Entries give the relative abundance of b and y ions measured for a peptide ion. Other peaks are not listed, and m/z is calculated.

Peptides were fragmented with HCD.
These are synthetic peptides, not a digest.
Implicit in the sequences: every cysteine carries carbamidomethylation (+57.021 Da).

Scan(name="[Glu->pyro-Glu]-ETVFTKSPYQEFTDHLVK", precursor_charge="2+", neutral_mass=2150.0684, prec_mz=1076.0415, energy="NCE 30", peaks=[(1376.684, 1.000, "y11"), (1463.717, 0.800, "y12"), (775.398, 0.690, "b7"), (560.271, 0.670, "b5"), (496.324, 0.630, "y4"), (896.912, 0.500, "b15++"), (459.224, 0.470, "b4"), (953.455, 0.340, "b16++"), (1002.989, 0.250, "b17++"), (796.409, 0.200, "y13++"), (846.933, 0.170, "y14++"), (1591.812, 0.170, "y13"), (1655.759, 0.170, "b14"), (312.155, 0.160, "b3"), (859.467, 0.160, "y7"), (712.399, 0.150, "y6"), (920.467, 0.150, "y15++"), (988.510, 0.150, "y8"), (359.265, 0.130, "y3"), (611.351, 0.120, "y5"), (732.362, 0.120, "y12++"), (246.181, 0.110, "y2"), (1116.568, 0.090, "y9"), (688.846, 0.080, "y11++"), (1692.859, 0.080, "y14"), (147.113, 0.070, "y1"), (1279.632, 0.070, "y10"), (688.366, 0.060, "b6"), (1292.616, 0.050, "b11"), (1035.515, 0.040, "b9"), (970.002, 0.030, "y16++"), (1163.573, 0.030, "b10"), (872.451, 0.020, "b8"), (1540.732, 0.020, "b13"), (1792.818, 0.020, "b15")])

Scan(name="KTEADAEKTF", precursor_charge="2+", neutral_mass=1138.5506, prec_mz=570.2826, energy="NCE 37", peaks=[(267.134, 1.000, "y2"), (745.336, 0.863, "b7"), (166.086, 0.819, "y1"), (395.229, 0.591, "y3"), (545.257, 0.500, "b5"), (616.294, 0.454, "b6"), (873.431, 0.364, "b8"), (230.150, 0.318, "b2"), (430.230, 0.273, "b4"), (1011.463, 0.227, "y9"), (359.193, 0.182, "b3"), (487.743, 0.182, "b9++"), (710.336, 0.182, "y6"), (524.271, 0.136, "y4"), (595.309, 0.136, "y5"), (781.373, 0.136, "y7"), (910.415, 0.136, "y8")])

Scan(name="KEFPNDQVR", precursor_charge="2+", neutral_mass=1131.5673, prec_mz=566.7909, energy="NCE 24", peaks=[(728.369, 1.000, "y6"), (875.437, 0.970, "y7"), (1004.480, 0.810, "y8"), (405.213, 0.410, "b3"), (438.222, 0.280, "y7++"), (402.246, 0.250, "y3"), (731.336, 0.210, "b6"), (258.145, 0.130, "b2"), (175.119, 0.070, "y1"), (364.688, 0.070, "y6++"), (631.316, 0.070, "y5"), (958.463, 0.070, "b8"), (859.394, 0.020, "b7")])

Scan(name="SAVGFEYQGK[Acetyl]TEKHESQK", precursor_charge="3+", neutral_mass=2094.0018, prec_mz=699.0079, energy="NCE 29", peaks=[(919.439, 1.000, "y15++"), (817.394, 0.300, "y13++"), (752.873, 0.260, "y12++"), (890.929, 0.220, "y14++"), (968.974, 0.210, "y16++"), (159.076, 0.160, "b2"), (607.312, 0.070, "y10++"), (671.341, 0.070, "y11++"), (910.926, 0.070, "b16++"), (1213.617, 0.070, "y10"), (258.145, 0.060, "b3"), (628.305, 0.060, "y5"), (986.490, 0.060, "y8"), (315.166, 0.040, "b4"), (362.203, 0.040, "y3"), (147.113, 0.020, "y1"), (591.277, 0.020, "b6"), (756.400, 0.020, "y6"), (885.442, 0.020, "y7"), (491.246, 0.010, "y4")])

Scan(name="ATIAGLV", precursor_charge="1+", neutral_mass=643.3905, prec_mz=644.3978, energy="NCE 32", peaks=[(286.176, 1.000, "b3"), (414.235, 1.000, "b5"), (357.213, 0.545, "b4"), (231.170, 0.424, "y2"), (173.092, 0.303, "b2"), (527.319, 0.303, "b6"), (359.229, 0.273, "y4"), (288.192, 0.151, "y3"), (118.086, 0.091, "y1")])

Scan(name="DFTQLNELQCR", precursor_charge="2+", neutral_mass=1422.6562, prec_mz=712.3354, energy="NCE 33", peaks=[(819.378, 1.000, "y6"), (932.462, 0.760, "y7"), (263.103, 0.410, "b2"), (576.292, 0.390, "y4"), (463.208, 0.340, "y3"), (705.335, 0.300, "y5"), (1060.520, 0.270, "y8"), (335.150, 0.250, "y2"), (1161.568, 0.180, "y9"), (175.119, 0.150, "y1"), (364.150, 0.150, "b3"), (605.293, 0.070, "b5"), (492.209, 0.060, "b4"), (581.288, 0.030, "y9++"), (848.378, 0.020, "b7")])

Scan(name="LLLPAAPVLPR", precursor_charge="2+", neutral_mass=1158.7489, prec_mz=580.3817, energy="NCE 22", peaks=[(410.756, 1.000, "y8++"), (820.504, 0.800, "y8"), (467.298, 0.440, "y9++"), (227.175, 0.400, "b2"), (340.259, 0.250, "b3"), (581.377, 0.140, "y5"), (579.386, 0.060, "b6"), (933.588, 0.060, "y9"), (652.414, 0.040, "y6"), (723.451, 0.030, "y7")])

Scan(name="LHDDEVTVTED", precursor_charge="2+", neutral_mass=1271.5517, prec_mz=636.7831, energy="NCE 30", peaks=[(709.315, 1.000, "b6"), (792.362, 0.983, "y7"), (810.363, 0.951, "b7"), (364.135, 0.869, "y3"), (909.431, 0.524, "b8"), (610.247, 0.426, "b5"), (263.087, 0.328, "y2"), (251.150, 0.279, "b2"), (405.685, 0.262, "b7++"), (505.743, 0.262, "b9++"), (1010.479, 0.229, "b9"), (481.204, 0.180, "b4"), (134.045, 0.131, "y1"), (366.177, 0.131, "b3")])